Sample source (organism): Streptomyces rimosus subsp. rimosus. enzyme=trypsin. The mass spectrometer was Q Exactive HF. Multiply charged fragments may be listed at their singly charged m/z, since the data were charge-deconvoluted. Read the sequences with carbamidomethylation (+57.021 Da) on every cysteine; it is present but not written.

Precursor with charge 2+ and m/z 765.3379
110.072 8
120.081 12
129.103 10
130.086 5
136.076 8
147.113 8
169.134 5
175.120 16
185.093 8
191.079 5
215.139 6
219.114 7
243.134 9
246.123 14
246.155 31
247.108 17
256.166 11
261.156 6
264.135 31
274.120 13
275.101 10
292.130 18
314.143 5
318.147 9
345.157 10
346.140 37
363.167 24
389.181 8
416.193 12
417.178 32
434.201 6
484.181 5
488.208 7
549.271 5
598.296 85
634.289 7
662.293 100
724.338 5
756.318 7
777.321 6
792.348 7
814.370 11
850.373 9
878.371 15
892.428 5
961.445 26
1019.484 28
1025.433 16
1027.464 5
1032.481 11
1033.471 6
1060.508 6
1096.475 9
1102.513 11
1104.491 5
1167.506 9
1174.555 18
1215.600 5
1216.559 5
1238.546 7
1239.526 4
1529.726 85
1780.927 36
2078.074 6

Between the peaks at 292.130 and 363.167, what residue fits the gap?
It works out to 71.037, which fits alanine (A) (residue mass 71.037).

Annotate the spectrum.
- 175.120: y1
- 246.155: y2
- 662.293: y6
- 777.321: y7
- 878.371: y8
- 1025.433: y9
- 1096.475: y10
- 1167.506: y11
- 1238.546: y12
- 292.130: b2
- 363.167: b3
- 434.201: b4
- 598.296: y6-CH4SO
- 814.370: y8-CH4SO
- 1032.481: y10-CH4SO
- 1174.555: y12-CH4SO
- 274.120: b2-H2O
- 275.101: b2-NH3
- 345.157: b3-H2O
- 346.140: b3-NH3
- 416.193: b4-H2O
- 417.178: b4-NH3
- 488.208: b5-NH3
- 634.289: b6-H2O
- 850.373: b8-H2O
- 264.135: a2
- 219.114: int(AF)
- 120.081: imm F
- 136.076: imm Y

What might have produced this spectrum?
QYAAAFTDPGM(ox)DAR [95%]; alternatively QYAAAFTDP(ox)GMDAR [5%]
The site of the modification is ambiguous.

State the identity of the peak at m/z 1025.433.
m/z 1025.433 is due to y9, that is, the last 9 residues (FTDPGMDAR), charge 1+.

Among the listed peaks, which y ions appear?
y1, y2, y6, y7, y8, y9, y10, y11 and y12.

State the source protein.
carbonic anhydrase (mtcA1, A0ABY3Z9C0), residues 34 to 47.